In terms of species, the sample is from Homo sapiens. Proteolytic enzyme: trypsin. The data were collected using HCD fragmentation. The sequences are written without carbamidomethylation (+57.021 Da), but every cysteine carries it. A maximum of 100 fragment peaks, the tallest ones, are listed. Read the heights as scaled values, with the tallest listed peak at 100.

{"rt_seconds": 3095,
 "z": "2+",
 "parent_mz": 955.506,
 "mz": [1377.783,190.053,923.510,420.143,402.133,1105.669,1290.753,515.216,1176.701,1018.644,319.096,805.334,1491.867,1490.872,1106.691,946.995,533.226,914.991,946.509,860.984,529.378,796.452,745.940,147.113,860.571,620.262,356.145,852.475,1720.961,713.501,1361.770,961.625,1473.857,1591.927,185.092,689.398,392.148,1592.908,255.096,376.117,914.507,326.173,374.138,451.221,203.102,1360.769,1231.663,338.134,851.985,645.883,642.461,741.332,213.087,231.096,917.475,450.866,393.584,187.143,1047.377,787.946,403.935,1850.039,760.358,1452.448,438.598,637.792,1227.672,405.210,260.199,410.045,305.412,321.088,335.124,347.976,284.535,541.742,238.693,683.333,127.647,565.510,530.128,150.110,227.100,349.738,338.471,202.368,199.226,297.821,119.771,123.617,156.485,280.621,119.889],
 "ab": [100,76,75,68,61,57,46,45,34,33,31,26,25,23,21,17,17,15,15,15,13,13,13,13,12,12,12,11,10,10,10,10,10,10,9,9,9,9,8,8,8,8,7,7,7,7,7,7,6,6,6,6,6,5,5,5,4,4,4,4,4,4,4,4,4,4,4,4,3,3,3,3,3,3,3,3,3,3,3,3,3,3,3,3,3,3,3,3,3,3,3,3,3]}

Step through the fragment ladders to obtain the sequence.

In neutral form, the 2+ precursor at m/z 955.506 has a mass of 1908.997 Da.

Reading the y ions from the C-terminus, with water plus a proton (19.018) as the start:
y1 147.113: +128.095 = K
y2 260.199: +113.086 = L/I
y4 529.378: +269.179 = a gap, perhaps L/I + R
y5 642.461: +113.083 = L/I
y6 713.501: +71.040 = A
y7 860.571: +147.070 = F
y8 961.625: +101.054 = T
y9 1018.644: +57.019 = G
y10 1105.669: +87.025 = S
y11 1176.701: +71.032 = A
y12 1290.753: +114.052 = N
y13 1377.783: +87.030 = S
y14 1490.872: +113.089 = L/I
y15 1591.927: +101.055 = T
y16 1720.961: +129.034 = E
How far from the last y ion to MH+? 189.04 = M(+15.99) with the terminal +42.01

Stepping through the b ions from the N-terminus, beginning from a proton (1.007):
b1 190.053: +189.046 = M(+15.99) with the terminal +42.01
b2 319.096: +129.043 = E
b3 420.143: +101.047 = T
b4 533.226: +113.083 = L/I
b5 620.262: +87.036 = S
b7 805.334: +185.072 = a gap, perhaps A + N, or G + Q

Reading, N- to C-terminus: (ac)-M(ox)ETLSNASGTFAL<gap 269.179>LK (unresolved stretches are given as masses). Each L may be isoleucine.

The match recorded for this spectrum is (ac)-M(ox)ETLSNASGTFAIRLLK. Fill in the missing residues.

The gap of 269.179 is RL, calculated 269.185.
Whole peptide: calculated 1908.998 Da, measured 1908.997.

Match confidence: 99%
Peak annotations: 147.113: y1+; 190.053: b1+; 203.102: internal-ET-CO; 213.087: internal-ET-H2O; 231.096: internal-ET; 255.096: b2-CH4SO+; 260.199: y2+; 319.096: b2+; 356.145: b3-CH4SO+; 392.148: a3+; 402.133: b3-H2O+; 420.143: b3+; 515.216: b4-H2O+; 529.378: y4+; 533.226: b4+; 620.262: b5+; 642.461: y5+; 645.883: y12++; 689.398: y13++; 713.501: y6+; 745.940: y14++; 760.358: b14-H2O++; 787.946: y15-NH3++; 796.452: y15++; 805.334: b7+; 851.985: y16-H2O++; 852.475: y16-NH3++; 860.571: y7+; 860.984: y16++; 923.510: prec-CH4SO++; 946.509: prec-H2O++; 946.995: prec-NH3++; 961.625: y8+; 1018.644: y9+; 1105.669: y10+; 1176.701: y11+; 1290.753: y12+; 1360.769: y13-NH3+; 1361.770: y13-NH3+ isotope; 1377.783: y13+; 1473.857: y14-NH3+; 1490.872: y14+; 1491.867: y14+ isotope; 1591.927: y15+; 1720.961: y16+